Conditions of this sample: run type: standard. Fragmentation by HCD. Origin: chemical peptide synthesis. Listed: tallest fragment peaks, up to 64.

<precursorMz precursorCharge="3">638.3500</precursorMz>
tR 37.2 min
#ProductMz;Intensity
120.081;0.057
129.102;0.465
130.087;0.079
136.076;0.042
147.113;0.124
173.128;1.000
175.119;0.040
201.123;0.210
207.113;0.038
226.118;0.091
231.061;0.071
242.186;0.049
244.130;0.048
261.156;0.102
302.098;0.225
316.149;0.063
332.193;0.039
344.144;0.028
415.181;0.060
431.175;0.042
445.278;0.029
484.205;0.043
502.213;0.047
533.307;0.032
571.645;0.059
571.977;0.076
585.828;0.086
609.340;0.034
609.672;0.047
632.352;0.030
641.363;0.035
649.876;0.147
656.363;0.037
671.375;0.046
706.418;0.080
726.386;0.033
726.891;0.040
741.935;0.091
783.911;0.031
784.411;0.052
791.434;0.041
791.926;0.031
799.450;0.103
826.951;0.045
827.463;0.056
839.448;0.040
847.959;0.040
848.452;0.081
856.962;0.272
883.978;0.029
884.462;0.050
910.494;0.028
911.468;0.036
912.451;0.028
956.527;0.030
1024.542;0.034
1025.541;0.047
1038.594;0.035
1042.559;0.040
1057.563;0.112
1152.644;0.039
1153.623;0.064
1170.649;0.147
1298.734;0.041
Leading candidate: SLDDALKLTERPELANK, probability 99%
Modified residues: none | Molecular formula: C82H141N23O29 | Mass error: +0.8 ppm | Explained intensity: 83% | Order not shown by the fragments: T9-R11, P12-E13
Labelled peaks: 129.102 [y(1)-H2O], 130.087 [y(1)-NH3], 147.113 [y(1)], 173.128 [a(2)], 201.123 [b(2)], 231.061 [int. DD], 242.186 [int. LK], 244.130 [y(2)-NH3], 261.156 [y(2)], 302.098 [int. DDA], 316.149 [b(3)], 332.193 [y(3)], 344.144 [int. LDD], 415.181 [int. LDDA], 431.175 [b(4)], 445.278 [y(4)], 484.205 [b(5)-H2O], 502.213 [b(5)], 571.645 [y(15)³⁺], 571.977 [y(15)³⁺ isotope], 585.828 [y(10)²⁺], 609.340 [y(16)³⁺], 609.672 [y(16)³⁺ isotope], 632.352 [parent-H2O³⁺], 641.363 [y(11)-NH3²⁺], 649.876 [y(11)²⁺], 671.375 [y(6)], 706.418 [y(12)²⁺], 741.935 [y(13)²⁺], 791.434 [b(14)²⁺], 799.450 [y(14)²⁺], 826.951 [b(15)²⁺], 839.448 [b(8)-NH3], 847.959 [y(15)-H2O²⁺], 848.452 [y(15)-NH3²⁺], 856.962 [y(15)²⁺], 1057.563 [y(9)], 1152.644 [y(10)-H2O], 1153.623 [y(10)-NH3], 1170.649 [y(10)], 1298.734 [y(11)]